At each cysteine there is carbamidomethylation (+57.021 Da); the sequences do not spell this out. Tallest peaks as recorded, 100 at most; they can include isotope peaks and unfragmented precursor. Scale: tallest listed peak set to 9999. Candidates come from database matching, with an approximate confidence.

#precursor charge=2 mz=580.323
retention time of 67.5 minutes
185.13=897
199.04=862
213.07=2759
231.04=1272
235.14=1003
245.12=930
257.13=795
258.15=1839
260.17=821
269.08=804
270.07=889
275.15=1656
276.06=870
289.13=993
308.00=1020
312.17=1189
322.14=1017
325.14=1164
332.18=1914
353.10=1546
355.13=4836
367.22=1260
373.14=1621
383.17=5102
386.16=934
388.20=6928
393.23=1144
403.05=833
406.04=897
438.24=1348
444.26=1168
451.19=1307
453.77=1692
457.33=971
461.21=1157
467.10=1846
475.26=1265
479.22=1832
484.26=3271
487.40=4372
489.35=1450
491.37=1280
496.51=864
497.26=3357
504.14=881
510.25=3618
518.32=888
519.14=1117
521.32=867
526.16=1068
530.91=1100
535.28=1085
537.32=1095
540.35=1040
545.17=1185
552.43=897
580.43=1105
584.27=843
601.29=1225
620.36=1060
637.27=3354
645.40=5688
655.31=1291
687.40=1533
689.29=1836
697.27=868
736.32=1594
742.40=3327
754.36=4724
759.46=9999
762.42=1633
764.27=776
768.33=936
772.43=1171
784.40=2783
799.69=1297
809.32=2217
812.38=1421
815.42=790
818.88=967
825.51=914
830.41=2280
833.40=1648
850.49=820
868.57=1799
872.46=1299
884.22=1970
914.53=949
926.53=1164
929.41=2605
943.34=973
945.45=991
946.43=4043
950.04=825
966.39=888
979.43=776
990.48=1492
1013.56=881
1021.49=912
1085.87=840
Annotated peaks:
275.15 → y2
388.20 → y3
487.40 → y4
645.40 → y6
759.46 → y7
872.46 → y8
929.41 → y9
231.04 → b2
772.43 → b8
1013.56 → b10
257.13 → y2-H2O
213.07 → b2-H2O
270.07 → b3-H2O
383.17 → b4-H2O
497.26 → b5-H2O
584.27 → b6-H2O
655.31 → b7-H2O
754.36 → b8-H2O
260.17 → a3
373.14 → a4
Sequence: ETGLNSAVLQK
Confidence: 99%
Elemental formula: C49H86N14O18; Calculated monoisotopic mass: 1158.6245 Da; Backbone bonds with an ion: 8 of 10; Neutral mass: 1158.631 Da; Stretches of unproven order: E1-T2, S6-A7

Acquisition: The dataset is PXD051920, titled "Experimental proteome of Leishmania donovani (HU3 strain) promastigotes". The sample was prepared from Leishmania donovani. The sample: strain: HU3; material: promastigote cells; time: mid-logarithmic growth phase; medium: RPMI with 10% fetal bovine serum and hemin. Protease used: trypsin. Run on LTQ Orbitrap Velos. The fragment scans are low resolution (about ±0.5 m/z).